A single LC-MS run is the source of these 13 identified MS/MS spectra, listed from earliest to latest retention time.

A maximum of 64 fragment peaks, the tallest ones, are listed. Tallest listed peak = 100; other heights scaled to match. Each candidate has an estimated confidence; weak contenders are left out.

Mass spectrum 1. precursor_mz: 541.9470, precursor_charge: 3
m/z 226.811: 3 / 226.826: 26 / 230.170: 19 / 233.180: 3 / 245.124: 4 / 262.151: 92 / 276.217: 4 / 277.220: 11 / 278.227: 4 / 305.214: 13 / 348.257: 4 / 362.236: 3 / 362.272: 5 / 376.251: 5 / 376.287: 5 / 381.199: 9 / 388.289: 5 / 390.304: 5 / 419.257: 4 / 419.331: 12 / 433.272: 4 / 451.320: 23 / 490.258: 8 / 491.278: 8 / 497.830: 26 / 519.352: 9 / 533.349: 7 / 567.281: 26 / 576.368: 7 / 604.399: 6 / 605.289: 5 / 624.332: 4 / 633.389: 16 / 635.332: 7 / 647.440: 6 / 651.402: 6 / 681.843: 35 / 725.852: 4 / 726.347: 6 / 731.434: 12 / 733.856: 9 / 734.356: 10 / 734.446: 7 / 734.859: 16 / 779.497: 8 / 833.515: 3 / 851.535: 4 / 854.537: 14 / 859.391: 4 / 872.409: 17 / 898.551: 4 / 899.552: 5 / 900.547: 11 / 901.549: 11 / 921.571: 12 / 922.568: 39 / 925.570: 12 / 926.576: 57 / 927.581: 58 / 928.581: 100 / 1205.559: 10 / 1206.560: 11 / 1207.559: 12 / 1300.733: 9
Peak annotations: y2 (262.151) | b10++ (681.843) | y10++ (567.281) | cleaved tag (305.214) | y6++ (381.199) | b2 (491.278) | y4 (490.258) | b4 (635.332) | y5 (605.289) | b1 (376.251) | y7-NH3 (859.391) | a1 (348.257) | y2-NH3 (245.124) | b9++ (624.332)
First choice: [TMTpro]-ADGSLDRDLDSR
Confidence: high, 99%
Competing matches: none
Bond coverage: 8 of 11
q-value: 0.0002
Order not shown by the fragments: G3-S4, L5-D6, S11-R12

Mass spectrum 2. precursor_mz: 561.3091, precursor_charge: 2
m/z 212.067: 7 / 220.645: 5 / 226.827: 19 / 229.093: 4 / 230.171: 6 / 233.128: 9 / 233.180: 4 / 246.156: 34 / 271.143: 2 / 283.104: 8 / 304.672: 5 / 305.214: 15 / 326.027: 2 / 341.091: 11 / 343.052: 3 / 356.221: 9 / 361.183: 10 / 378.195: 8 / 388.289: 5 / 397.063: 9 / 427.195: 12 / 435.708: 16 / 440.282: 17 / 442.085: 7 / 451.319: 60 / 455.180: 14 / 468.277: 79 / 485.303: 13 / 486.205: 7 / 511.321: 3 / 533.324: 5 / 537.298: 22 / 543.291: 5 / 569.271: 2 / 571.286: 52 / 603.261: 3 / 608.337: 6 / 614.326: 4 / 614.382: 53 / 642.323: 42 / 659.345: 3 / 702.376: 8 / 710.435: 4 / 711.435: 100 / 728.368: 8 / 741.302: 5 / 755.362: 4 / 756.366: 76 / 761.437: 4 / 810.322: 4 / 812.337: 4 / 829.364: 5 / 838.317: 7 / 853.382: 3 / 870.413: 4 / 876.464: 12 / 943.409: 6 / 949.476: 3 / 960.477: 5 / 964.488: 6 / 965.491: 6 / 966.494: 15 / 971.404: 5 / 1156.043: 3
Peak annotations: y5-H2O (571.286) | y2 (246.156) | cleaved tag (305.214) | b5 (876.464) | y3 (361.183) | y6 (702.376) | b2 (533.324) | b4 (761.437)
First choice: [TMTpro]-DLIDDAR
Confidence: fairly high, 90%
Competing matches: none
Bond coverage: 4 of 6
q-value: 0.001
Order not shown by the fragments: I3-D4, A6-R7

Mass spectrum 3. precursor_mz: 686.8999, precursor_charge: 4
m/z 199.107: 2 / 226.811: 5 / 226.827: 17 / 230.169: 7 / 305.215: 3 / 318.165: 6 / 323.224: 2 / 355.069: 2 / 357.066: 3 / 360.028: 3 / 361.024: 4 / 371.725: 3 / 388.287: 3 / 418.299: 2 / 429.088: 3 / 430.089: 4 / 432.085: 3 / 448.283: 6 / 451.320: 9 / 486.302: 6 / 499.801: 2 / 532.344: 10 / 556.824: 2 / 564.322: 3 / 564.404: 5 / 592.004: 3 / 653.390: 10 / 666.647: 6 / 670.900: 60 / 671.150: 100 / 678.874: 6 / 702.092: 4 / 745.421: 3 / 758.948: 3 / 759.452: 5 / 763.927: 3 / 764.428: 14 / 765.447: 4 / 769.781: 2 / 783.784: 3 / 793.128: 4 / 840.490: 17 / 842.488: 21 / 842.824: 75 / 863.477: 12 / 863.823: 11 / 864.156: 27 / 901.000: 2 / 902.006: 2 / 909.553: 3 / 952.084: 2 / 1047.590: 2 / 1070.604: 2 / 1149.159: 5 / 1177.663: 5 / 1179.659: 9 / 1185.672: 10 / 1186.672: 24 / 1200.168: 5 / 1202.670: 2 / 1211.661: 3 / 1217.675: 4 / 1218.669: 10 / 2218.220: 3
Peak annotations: precursor-CH4SO++++ isotope (671.150) | precursor-CH4SO++++ (670.900) | y6++ (532.344) | y1 (451.320) | b6++ (678.874) | y2 (564.404) | y10++ isotope (759.452) | cleaved tag (305.215) | b5-NH3 (1211.661) | y10++ (758.948) | b4++ (564.322) | b3++ (499.801)
First choice: [TMTpro]-M[Oxidation]NK[TMTpro]ETQPIDRETLLK[TMTpro]
Confidence: fairly high, 90%
Competing matches: none
Bond coverage: 7 of 14
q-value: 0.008
Order not shown by the fragments: M1-K3, P7-D9, R10-L13

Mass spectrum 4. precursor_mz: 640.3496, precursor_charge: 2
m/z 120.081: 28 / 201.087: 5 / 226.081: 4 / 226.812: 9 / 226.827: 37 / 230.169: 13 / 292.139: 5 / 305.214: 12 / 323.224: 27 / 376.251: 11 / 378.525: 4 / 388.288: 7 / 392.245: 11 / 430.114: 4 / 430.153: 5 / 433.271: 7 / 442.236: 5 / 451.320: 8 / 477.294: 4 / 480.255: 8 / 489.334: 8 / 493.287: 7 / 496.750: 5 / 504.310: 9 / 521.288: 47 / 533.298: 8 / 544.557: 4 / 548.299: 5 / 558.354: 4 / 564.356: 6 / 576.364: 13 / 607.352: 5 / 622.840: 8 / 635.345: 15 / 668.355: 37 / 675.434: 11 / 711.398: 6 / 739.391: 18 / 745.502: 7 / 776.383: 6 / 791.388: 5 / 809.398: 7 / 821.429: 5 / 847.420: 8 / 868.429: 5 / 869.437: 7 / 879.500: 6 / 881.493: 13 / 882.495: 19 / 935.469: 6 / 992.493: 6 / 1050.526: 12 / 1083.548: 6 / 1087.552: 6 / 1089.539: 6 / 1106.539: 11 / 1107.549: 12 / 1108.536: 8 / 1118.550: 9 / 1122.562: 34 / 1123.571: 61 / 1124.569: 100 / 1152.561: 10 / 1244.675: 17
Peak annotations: b3 (635.345) | cleaved tag (305.214) | b2 (504.310) | y7 (847.420) | b1 (433.271) | y6 (776.383) | b6 (992.493) | b5 (935.469) | b7-H2O (1087.552) | b4 (821.429) | a3 (607.352) | y4-NH3 (442.236)
First choice: [TMTpro]-QAMWNGLR
Confidence: fairly high, 90%
Competing matches: none
Bond coverage: 6 of 7
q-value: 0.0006
Order not shown by the fragments: L7-R8

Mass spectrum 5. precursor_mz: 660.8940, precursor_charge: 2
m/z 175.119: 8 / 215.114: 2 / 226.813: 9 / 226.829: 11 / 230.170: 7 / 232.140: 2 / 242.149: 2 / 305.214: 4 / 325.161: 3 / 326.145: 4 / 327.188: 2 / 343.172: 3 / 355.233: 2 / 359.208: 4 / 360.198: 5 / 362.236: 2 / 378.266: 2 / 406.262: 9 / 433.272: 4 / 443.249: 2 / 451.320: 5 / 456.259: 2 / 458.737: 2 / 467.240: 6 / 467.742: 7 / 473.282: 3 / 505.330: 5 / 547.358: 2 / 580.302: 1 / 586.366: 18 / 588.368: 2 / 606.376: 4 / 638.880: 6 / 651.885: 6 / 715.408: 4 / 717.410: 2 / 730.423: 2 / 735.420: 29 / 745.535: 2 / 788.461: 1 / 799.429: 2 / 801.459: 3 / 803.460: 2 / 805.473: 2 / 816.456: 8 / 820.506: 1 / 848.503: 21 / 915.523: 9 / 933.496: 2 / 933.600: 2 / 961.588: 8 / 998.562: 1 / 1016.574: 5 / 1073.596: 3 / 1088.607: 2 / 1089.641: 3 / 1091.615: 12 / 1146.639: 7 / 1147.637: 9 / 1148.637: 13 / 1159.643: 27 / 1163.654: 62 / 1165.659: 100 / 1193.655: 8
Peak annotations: b4 (735.420) | b5 (848.503) | y5 (586.366) | y8 (915.523) | b1 (406.262) | y7 (816.456) | b6 (961.588) | y1 (175.119) | precursor-H2O++ (651.885) | b2 (505.330) | y3 (360.198) | b3 (606.376) | cleaved tag (305.214) | y6 (715.408) | y4 (473.282) | b7 (1089.641) | y3-NH3 (343.172) | b4-H2O (717.410) | y2 (232.140) | y2-NH3 (215.114) | a1 (378.266) | y4-NH3 (456.259) | int(LLQ) (355.233) | y7-NH3 (799.429) | b3-H2O (588.368) | int(VTEL) (443.249) | a5 (820.506)
First choice: [TMTpro]-TVTELLQGR
Confidence: high, 99%
Competing matches: none
Bond coverage: 8 of 8
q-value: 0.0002
Order not shown by the fragments: none

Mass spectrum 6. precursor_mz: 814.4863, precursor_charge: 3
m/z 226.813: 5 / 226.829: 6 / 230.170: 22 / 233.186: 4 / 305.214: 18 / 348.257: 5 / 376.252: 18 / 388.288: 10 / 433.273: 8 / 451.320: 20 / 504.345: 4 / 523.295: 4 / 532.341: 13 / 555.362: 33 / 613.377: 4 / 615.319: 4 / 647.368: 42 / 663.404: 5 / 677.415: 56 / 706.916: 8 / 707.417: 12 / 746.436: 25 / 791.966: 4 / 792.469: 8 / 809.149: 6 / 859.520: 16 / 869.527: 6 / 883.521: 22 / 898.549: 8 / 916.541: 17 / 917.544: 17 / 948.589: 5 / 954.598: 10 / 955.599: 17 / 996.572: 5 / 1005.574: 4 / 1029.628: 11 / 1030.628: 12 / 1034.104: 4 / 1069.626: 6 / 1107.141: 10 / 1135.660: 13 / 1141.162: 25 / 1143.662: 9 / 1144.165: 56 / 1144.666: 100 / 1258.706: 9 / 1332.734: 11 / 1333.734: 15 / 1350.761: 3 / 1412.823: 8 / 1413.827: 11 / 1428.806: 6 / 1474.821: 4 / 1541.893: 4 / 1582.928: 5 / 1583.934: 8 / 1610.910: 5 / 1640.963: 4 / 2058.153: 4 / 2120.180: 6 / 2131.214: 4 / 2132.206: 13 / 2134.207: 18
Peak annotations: y3 (677.415) | b4 (647.368) | y4++ (555.362) | b5 (746.436) | y1 (451.320) | b1 (376.252) | cleaved tag (305.214) | b7 isotope (917.544) | b7 (916.541) | b6 (859.520) | b11 isotope (1333.734) | b3 (532.341) | y7++ isotope (707.417) | b8 isotope (1030.628) | b8 (1029.628) | b11 (1332.734) | y7 isotope (1413.827) | y9 isotope (1583.934) | y7 (1412.823) | b2 (433.273) | y7++ (706.916) | y9++ isotope (792.469) | y6++ (663.404) | y9 (1582.928) | y13-NH3++ (996.572) | a1 (348.257) | y9++ (791.966) | a3 (504.345)
First choice: [TMTpro]-AGVDVLGISTDK[TMTpro]PEK[TMTpro]
Confidence: high, 99%
Competing matches: none
Bond coverage: 12 of 14
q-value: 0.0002
Order not shown by the fragments: T10-D11, P13-E14

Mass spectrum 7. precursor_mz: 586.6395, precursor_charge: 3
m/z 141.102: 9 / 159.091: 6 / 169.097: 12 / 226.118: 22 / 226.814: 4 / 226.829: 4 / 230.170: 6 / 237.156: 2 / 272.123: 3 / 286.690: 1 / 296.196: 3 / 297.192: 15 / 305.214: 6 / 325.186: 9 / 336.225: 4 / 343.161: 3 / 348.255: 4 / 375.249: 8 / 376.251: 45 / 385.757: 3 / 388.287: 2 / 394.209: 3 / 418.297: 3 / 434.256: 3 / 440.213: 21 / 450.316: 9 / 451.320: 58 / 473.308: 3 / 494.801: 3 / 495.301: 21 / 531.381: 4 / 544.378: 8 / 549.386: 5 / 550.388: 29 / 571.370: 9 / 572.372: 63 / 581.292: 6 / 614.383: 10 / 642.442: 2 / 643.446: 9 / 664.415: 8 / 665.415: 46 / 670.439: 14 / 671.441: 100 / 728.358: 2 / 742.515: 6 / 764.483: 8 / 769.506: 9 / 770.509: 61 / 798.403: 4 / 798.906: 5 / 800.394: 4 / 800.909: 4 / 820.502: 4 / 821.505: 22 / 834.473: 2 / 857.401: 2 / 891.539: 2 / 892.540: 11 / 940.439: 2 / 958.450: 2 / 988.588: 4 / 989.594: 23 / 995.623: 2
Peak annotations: y1 (451.320) | y2 (614.383) | W immonium (159.091) | b2 (581.292) | cleaved tag (305.214) | b1 (434.256) | b4 (857.401) | b3 (728.358) | b5 (958.450) | b5-H2O (940.439)
First choice: [TMTpro]-EM[Oxidation]FETWYK[TMTpro]
Confidence: fairly high, 90%
Competing matches: none
Bond coverage: 7 of 7
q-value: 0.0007
Order not shown by the fragments: none
Apparently also in the isolation window: [TMTpro]-APVVVPAGVDVK[TMTpro] (3+), giving y2 (550.388) | b3 (572.372) | y3 (665.415) | b4 (671.441) | y4 (764.483) | b5 (770.509) | y5 (821.505) | y6 (892.540) | y7 (989.594) | b8 (995.623)

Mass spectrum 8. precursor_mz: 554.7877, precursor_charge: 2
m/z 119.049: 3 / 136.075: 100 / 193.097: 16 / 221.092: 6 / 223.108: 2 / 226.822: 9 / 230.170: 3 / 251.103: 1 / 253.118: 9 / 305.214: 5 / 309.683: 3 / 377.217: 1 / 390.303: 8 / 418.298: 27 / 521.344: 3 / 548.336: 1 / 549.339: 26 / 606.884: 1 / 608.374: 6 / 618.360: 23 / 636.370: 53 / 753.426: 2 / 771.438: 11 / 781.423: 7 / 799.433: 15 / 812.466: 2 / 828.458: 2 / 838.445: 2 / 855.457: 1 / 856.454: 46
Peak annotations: Y immonium (136.075) | b3 (636.370) | b5 (856.454) | b1 (418.298) | b2 (549.339) | b3-H2O (618.360) | int(YG-CO) (193.097) | b4 (799.433) | a4 (771.438) | y2 (253.118) | a1 (390.303) | b4-H2O (781.423) | int(YG) (221.092) | a3 (608.374) | cleaved tag (305.214) | a2 (521.344) | b5-H2O (838.445) | a5 (828.458) | int(SY-CO) (223.108) | int(SY) (251.103)
First choice: [TMTpro]-LMSYGYA
Confidence: high, 98%
Competing matches: none
Bond coverage: 5 of 6
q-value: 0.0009
Order not shown by the fragments: Y6-A7

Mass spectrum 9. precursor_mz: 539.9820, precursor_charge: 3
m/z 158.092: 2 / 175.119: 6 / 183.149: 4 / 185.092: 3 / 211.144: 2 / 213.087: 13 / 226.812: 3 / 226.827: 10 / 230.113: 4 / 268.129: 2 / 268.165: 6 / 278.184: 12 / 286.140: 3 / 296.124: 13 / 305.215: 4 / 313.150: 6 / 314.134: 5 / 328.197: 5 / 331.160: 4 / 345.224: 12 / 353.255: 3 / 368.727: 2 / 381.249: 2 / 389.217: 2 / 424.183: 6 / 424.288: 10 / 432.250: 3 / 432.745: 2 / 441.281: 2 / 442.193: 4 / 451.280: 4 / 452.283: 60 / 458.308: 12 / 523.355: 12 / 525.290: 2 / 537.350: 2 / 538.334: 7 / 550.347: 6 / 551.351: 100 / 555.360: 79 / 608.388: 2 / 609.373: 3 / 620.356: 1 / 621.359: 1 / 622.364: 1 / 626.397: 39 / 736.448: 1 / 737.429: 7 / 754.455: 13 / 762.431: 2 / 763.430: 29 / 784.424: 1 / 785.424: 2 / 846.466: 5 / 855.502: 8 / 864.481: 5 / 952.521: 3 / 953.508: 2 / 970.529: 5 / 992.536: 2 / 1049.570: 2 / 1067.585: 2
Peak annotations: b2 (551.351) | y5 (555.360) | b1 (452.283) | y6 (626.397) | b4 (763.430) | y7 (754.455) | int(PD) (213.087) | int(PDT-H2O) (296.124) | y4 (458.308) | y5++ (278.184) | a2 (523.355) | y3 (345.224) | a1 (424.288) | y8 (855.502) | y5-NH3 (538.334) | y7-NH3 (737.429) | y1 (175.119) | int(PLG) (268.165) | b5-H2O (846.466) | y9 (970.529) | b5 (864.481) | int(PDT) (314.134) | y3-NH3 (328.197) | int(PDTQ) (442.193) | int(TQ) (230.113) | int(PL-CO) (183.149) | cleaved tag (305.215) | y6-NH3 (609.373) | int(PD-CO) (185.092) | y9-H2O (952.521) | b6 (992.536) | y1-NH3 (158.092) | y10 (1067.585) | y10-H2O (1049.570) | int(PLGI) (381.249) | y4-NH3 (441.281) | y10-H2O++ (525.290) | y9-NH3 (953.508) | int(PL) (211.144)
First choice: [TMTpro]-FVPDTQAPLGIR
Confidence: high, 99%
Competing matches: none
Bond coverage: 10 of 11
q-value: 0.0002
Order not shown by the fragments: G10-I11

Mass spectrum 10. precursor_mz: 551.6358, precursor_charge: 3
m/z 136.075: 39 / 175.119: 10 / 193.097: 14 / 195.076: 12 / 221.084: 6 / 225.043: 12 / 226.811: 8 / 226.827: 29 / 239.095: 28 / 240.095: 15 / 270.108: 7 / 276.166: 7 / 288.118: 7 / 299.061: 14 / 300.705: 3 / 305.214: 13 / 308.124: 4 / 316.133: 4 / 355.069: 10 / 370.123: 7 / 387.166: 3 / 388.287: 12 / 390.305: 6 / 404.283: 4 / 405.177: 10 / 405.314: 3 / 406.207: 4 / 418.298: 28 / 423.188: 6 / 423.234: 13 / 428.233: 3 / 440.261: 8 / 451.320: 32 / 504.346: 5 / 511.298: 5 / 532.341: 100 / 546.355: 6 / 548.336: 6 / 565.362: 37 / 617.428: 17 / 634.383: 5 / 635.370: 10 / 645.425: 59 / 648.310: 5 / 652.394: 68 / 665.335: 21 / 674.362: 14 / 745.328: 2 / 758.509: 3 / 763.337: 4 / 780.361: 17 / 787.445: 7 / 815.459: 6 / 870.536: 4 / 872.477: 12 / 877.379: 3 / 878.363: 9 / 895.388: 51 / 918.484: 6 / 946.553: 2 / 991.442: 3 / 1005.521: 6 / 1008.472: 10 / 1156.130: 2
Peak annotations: b2 (532.341) | b3 (645.425) | y7 (895.388) | b1 (418.298) | y5 (665.335) | a3 (617.428) | y6 (780.361) | y3 (423.234) | cleaved tag (305.214) | y1 (175.119) | y8 (1008.472) | y7-NH3 (878.363) | y2 (276.166) | a1 (390.305) | a2 (504.346) | y5-NH3 (648.310) | y6-NH3 (763.337) | y3-NH3 (406.207) | b4 (758.509) | y7-H2O (877.379) | y8-NH3 (991.442)
First choice: [TMTpro]-INLLDDNQFTR
Confidence: high, 99%
Competing matches: none
Bond coverage: 9 of 10
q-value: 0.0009
Order not shown by the fragments: N7-Q8

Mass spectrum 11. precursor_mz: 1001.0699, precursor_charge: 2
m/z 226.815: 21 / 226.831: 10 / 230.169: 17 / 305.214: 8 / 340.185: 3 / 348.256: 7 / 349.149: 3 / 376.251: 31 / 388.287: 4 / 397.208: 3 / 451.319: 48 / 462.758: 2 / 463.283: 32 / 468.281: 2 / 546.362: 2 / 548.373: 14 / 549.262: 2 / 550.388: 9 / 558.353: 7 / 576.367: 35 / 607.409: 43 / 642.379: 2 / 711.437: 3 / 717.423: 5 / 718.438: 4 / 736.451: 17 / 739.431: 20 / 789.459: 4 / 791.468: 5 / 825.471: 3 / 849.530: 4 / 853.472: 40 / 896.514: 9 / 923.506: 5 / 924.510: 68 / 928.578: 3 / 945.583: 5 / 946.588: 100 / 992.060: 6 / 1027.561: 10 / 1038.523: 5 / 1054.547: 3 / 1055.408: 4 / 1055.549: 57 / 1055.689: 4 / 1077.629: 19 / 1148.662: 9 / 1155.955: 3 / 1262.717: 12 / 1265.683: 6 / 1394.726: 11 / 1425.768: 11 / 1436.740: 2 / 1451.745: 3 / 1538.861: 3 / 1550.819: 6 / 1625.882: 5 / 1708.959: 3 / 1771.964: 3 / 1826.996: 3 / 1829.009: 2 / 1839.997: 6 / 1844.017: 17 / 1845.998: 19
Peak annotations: y6 (946.588) | b6 (924.510) | b7 (1055.549) | y1 (451.319) | y3 (607.409) | b5 (853.472) | b3 (576.367) | b2 (463.283) | b1 (376.251) | b4 (739.431) | y7 (1077.629) | y4 (736.451) | a3 (548.373) | y9 (1262.717) | b10 (1394.726) | y10 (1425.768) | a7 (1027.561) | y2 (550.388) | y8 (1148.662) | a6 (896.514) | cleaved tag (305.214) | b3-H2O (558.353) | a1 (348.256) | precursor-H2O++ (992.060) | b12 (1550.819) | b9 (1265.683) | y12 (1625.882) | b7-NH3 (1038.523) | y4-H2O (718.438) | y5 (849.530) | int(YNA) (349.149) | y11 (1538.861) | a4 (711.437) | b11 (1451.745) | int(PLE) (340.185) | y6-H2O (928.578) | int(PLEG) (397.208)
First choice: [TMTpro]-ASIYNAMPLEGVK[TMTpro]
Confidence: high, 99%
Competing matches: none
Bond coverage: 12 of 12
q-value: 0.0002
Order not shown by the fragments: none

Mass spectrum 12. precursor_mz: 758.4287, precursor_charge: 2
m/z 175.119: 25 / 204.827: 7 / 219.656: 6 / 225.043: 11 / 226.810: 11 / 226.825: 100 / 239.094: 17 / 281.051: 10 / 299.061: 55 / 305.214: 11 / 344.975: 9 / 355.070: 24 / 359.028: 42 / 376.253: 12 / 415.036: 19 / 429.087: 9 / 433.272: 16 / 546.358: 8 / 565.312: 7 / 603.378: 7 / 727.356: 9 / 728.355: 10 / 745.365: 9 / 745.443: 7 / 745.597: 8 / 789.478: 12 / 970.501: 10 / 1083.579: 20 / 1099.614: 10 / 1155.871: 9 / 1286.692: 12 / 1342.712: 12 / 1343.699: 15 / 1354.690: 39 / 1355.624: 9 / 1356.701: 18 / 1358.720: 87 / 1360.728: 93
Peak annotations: y1 (175.119) | y9 (1083.579) | b1 (433.272) | b5 (789.478) | cleaved tag (305.214) | y8 (970.501) | b7 (1099.614) | b2 (546.358) | b3 (603.378)
First choice: [TMTpro]-QLGVSYFLER
Confidence: fairly high, 90%
Competing matches: none
Bond coverage: 6 of 9
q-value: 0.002
Order not shown by the fragments: V4-S5, Y6-F7, L8-E9

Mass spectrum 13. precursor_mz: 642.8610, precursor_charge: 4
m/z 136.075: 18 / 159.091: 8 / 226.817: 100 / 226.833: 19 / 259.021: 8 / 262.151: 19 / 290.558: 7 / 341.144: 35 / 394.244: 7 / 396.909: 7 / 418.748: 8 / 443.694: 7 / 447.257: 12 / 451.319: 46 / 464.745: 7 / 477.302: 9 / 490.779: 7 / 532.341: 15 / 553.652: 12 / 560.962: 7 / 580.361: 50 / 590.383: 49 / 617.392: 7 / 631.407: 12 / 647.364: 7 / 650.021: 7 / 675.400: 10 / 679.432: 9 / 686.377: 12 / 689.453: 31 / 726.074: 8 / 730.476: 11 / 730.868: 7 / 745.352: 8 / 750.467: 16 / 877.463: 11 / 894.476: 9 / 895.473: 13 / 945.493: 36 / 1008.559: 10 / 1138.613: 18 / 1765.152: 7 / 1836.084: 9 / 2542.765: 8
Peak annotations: y2 (580.361) | b3 (590.383) | y1 (451.319) | int(PQD) (341.144) | b4 (689.453) | b9 (1138.613) | y4 (750.467) | b2 (477.302) | y3 (679.432)
First choice: [TMTpro]-TALVM[Oxidation]GSASPQDLVQAVEK[TMTpro]
Confidence: fairly high, 90%
Competing matches: none
Bond coverage: 8 of 18
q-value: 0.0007
Order not shown by the fragments: T1-A2, M5-S9, P10-Q15

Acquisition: Proteolytic enzyme: trypsin. Instrument: Orbitrap Fusion Lumos.